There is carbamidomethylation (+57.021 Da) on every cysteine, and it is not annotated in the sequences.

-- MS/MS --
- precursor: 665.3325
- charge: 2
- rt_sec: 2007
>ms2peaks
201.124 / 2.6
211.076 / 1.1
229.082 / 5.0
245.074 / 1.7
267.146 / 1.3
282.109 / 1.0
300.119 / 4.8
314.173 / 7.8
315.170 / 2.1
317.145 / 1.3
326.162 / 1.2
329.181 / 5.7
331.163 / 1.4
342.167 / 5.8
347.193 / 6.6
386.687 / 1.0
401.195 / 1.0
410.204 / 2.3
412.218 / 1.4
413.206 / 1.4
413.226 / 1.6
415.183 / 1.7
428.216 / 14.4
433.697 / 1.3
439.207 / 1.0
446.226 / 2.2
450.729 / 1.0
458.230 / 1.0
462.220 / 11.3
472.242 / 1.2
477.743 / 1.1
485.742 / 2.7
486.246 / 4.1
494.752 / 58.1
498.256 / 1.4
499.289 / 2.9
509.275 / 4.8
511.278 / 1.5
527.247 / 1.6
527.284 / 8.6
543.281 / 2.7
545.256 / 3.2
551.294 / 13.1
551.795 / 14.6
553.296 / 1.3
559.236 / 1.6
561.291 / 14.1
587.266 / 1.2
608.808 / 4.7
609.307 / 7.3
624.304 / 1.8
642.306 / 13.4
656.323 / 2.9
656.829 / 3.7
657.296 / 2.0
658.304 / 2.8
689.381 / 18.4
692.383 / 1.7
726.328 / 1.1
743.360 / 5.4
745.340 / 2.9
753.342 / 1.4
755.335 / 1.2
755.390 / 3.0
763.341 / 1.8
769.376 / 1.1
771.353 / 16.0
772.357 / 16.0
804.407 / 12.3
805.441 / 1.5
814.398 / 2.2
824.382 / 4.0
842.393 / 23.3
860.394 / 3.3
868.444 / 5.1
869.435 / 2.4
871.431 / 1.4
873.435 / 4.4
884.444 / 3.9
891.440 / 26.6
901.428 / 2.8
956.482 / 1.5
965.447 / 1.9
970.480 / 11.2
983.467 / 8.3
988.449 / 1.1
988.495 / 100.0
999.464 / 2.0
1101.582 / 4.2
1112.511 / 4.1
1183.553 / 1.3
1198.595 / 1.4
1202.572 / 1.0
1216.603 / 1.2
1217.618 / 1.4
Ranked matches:
1. (ac)-ADLPSDKVDEAK: very strong
PTMs: acetylation on the N-terminus
Elemental formula: C56H92N14O23
Calculated monoisotopic mass: 1328.6460 Da
Observed mass: 1328.650 Da
Order not fixed by the main ion series: none
Labelled peaks:
y9	988.495
y9(2+)	494.752
y8	891.440
y6	689.381
y10(2+) 13C	551.795
PSDK internal	428.216
y5	561.291
PSDKVD internal	642.306
y10(2+)	551.294
y7	804.407
y4	462.220
y9-18	970.480
PSDKV internal	527.284
b9	983.467
a3	314.173
y3	347.193
b3	342.167
y3-18	329.181
b8	868.444
b2	229.082
PSD internal	300.119
y11(2+)	608.808
y8-18	873.435
y10	1101.582
b10	1112.511
p-18(2+) 13C	656.829
p-18(2+)	656.323
y5-18	543.281
y9-18(2+)	485.742
y2-17	201.124
y8(2+)	446.226
VDEA internal	415.183
SDK internal	331.163
DLPS internal	413.206
y11-18	1198.595
b11	1183.553
y11	1216.603
KVDE internal	472.242
b7	769.376
PSD-18 internal	282.109

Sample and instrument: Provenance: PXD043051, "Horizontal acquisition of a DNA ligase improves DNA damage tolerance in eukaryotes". Origin (species): Adineta vaga. Sample details: material: whole animal soluble protein extract. Digested with trypsin. The spectra were recorded on timsTOF Pro.